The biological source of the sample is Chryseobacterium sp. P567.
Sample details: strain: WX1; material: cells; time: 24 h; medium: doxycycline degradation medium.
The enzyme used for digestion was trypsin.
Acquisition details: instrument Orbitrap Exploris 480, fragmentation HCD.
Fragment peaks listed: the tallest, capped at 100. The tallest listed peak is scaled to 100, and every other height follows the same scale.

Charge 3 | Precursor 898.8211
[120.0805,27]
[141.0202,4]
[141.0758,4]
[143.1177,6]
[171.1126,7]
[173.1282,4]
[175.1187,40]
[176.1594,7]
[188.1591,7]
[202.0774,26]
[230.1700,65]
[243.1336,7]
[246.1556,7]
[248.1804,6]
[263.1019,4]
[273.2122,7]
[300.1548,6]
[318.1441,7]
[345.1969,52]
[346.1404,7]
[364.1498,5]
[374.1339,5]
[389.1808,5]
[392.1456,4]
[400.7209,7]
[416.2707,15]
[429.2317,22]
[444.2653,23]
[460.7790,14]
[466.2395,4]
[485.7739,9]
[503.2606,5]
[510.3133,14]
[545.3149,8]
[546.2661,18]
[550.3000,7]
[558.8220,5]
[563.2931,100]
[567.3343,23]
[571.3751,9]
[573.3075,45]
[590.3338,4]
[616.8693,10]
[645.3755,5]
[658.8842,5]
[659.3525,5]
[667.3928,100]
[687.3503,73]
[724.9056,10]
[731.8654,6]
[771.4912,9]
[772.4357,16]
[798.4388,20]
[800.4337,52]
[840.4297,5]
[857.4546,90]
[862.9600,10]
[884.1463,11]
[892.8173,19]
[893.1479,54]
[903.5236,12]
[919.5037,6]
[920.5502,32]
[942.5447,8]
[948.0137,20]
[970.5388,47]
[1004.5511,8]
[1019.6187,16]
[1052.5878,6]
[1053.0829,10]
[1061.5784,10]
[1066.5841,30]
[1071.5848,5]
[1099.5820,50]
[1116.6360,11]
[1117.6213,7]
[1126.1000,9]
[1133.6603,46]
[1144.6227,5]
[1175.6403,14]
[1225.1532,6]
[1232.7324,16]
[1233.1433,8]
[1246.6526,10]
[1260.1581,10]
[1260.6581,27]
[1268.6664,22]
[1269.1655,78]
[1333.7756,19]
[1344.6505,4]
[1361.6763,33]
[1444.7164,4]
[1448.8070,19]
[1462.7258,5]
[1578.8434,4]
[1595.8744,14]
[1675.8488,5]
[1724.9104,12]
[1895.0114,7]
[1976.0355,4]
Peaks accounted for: y1 = 175.1187, y2 = 246.1556, y4 = 466.2395, y5 = 563.2931, y6 = 920.5502, y6^2+ = 460.7790, y7 = 1019.6187, y7^2+ = 510.3133, y8 = 1133.6603, y8^2+ = 567.3343, y9 = 1232.7324, y9^2+ = 616.8693, y10 = 1333.7756, y10^2+ = 667.3928, y11 = 1448.8070, y11^2+ = 724.9056, y12 = 1595.8744, y12^2+ = 798.4388, y13 = 1724.9104, y13^2+ = 862.9600, y14^2+ = 919.5037, y15 = 1895.0114, y15^2+ = 948.0137, y16^2+ = 1004.5511, y17^2+ = 1061.5784, y18^2+ = 1126.1000, y19^2+ = 1175.6403, b1 = 345.1969, b2 = 444.2653, b3 = 573.3075, b4 = 687.3503, b5 = 800.4337, b6 = 857.4546, b7 = 970.5388, b8 = 1099.5820, b9 = 1246.6526, b10 = 1361.6763, b11 = 1462.7258, b13 = 1675.8488, b15^2+ = 1066.5841, b18^2+ = 1225.1532, y5-NH3 = 546.2661, y6-NH3 = 903.5236, y8-NH3 = 1116.6360, y8-NH3^2+ = 558.8220, y10-NH3^2+ = 658.8842, y12-NH3 = 1578.8434, b6-NH3 = 840.4297, b10-NH3 = 1344.6505, b11-H2O = 1444.7164, a2 = 416.2707, a3 = 545.3149, a4 = 659.3525, a5 = 772.4357, a7 = 942.5447, a8 = 1071.5848, p-H2O^3+ = 892.8173, p-NH3^3+ = 893.1479, int. LG-CO = 143.1177, int. LG = 171.1126, int. LE = 243.1336, int. FD = 263.1019, int. GLE = 300.1548, int. PGY = 318.1441, int. FDT-H2O = 346.1404, int. FDT = 364.1498, int. EFD-H2O = 374.1339, int. PGYA = 389.1808, int. EFD = 392.1456, int. NVK[TMT6plex] = 571.3751, immonium F = 120.0805, intact tag = 230.1700
Candidates, best first:
  [TMT6plex]-DVENLGLEFDTVNVK[TMT6plex]PGYAR | 0.99
PTMs: a TMT 6/10/11-plex tag on the N-terminus and a TMT 6/10/11-plex tag on K15
Elemental formula: C115[13C]8H194N28[15N]2O37
Calculated mass: 2693.4430 Da
Mass error: -0.6 ppm
Share of listed intensity explained: 82%
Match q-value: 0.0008
From protein: Large ribosomal subunit protein bL9 (rplI, A0A1Z3W0V5)
Location: 8-27